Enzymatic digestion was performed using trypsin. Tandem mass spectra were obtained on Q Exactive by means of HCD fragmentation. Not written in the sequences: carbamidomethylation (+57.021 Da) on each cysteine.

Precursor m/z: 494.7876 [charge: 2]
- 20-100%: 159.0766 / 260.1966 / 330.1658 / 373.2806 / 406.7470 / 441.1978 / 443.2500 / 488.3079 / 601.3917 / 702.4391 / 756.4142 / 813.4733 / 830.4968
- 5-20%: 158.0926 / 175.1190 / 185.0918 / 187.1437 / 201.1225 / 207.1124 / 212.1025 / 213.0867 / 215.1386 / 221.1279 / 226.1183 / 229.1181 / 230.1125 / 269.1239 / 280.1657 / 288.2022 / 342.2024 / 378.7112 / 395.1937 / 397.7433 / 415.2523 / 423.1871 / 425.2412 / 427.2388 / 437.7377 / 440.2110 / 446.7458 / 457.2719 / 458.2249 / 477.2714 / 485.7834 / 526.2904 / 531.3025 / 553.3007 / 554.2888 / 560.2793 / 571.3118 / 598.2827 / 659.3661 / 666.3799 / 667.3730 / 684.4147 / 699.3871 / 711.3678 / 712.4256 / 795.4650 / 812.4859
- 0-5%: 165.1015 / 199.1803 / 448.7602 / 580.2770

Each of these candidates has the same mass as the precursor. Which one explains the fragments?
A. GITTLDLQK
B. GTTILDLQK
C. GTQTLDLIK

GTQTLDLIK (C). b and y ions that find a matching peak: 0 for A, 2 for B and 7 for C.

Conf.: high
Labelled peaks:
260.1966: y2
373.2806: y3
488.3079: y4
601.3917: y5
702.4391: y6
830.4968: y7
159.0766: b2
812.4859: y7-H2O
813.4733: y7-NH3
406.7470: y7-H2O++
457.2719: y8-H2O++
269.1239: b3-H2O
598.2827: b6-H2O
711.3678: b7-H2O
485.7834: prec-H2O++
187.1437: internal-TL-CO
201.1225: internal-LD-CO
212.1025: internal-TQ-H2O
215.1386: internal-TL
229.1181: internal-LD
230.1125: internal-TQ
330.1658: internal-TLD
342.2024: internal-LDL
443.2500: internal-TLDL
458.2249: internal-QTLD